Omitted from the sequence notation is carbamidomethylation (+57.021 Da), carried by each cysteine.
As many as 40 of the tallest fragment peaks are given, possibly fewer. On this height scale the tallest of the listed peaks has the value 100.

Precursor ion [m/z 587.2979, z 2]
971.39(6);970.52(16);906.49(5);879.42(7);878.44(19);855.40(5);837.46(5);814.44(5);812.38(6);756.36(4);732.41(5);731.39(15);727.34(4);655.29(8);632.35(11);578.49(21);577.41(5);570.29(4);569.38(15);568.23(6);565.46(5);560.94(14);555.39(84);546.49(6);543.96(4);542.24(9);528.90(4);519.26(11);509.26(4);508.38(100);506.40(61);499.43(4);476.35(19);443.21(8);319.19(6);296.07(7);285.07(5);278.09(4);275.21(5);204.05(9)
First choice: SAHM[Oxidation]VLTVN[Deamidated]GK 0.99
Elemental formula: C49H84N14O17S
Calculated mass: 1172.5860 Da
Share of listed intensity explained: 52%
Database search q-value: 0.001
Protein: Lipoarabinomannan carrier protein LprG (lprG, P9WK45)
Location: 57-67
Species: Mycobacterium tuberculosis
Observed mass: 1172.581 Da
Fragment assignments:
971.39(6) [b_9 iso1];970.52(16) [b_9];906.49(5) [?];879.42(7) [y_8 iso1];878.44(19) [y_8];855.40(5) [b_8];837.46(5) [b_8-H2O];814.44(5) [?];812.38(6) [?];756.36(4) [b_7];732.41(5) [y_7 iso1];731.39(15) [y_7];727.34(4) [?];655.29(8) [b_6];632.35(11) [y_6];578.49(21) [precursor-H2O 2+];577.41(5) [?];570.29(4) [?];569.38(15) [?];568.23(6) [?];565.46(5) [?];560.94(14) [?];555.39(84) [?];546.49(6) [?];543.96(4) [y_10 2+];542.24(9) [b_5];528.90(4) [?];519.26(11) [y_5];509.26(4) [?];508.38(100) [y_9 2+];506.40(61) [?];499.43(4) [?];476.35(19) [?];443.21(8) [b_4];319.19(6) [y_3];296.07(7) [b_3];285.07(5) [?];278.09(4) [b_3-H2O];275.21(5) [?];204.05(9) [y_2]

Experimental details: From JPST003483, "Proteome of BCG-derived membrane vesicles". Species: Mycobacterium tuberculosis variant bovis BCG. Conditions of this sample: strain: BCG; material: membrane vesicles; extract: SDS-PAGE in-gel tryptic digest. Digestion: trypsin. Mass spectrometer used: LTQ Orbitrap Velos Pro. Fragments were measured at unit resolution, so match them within 0.5 m/z.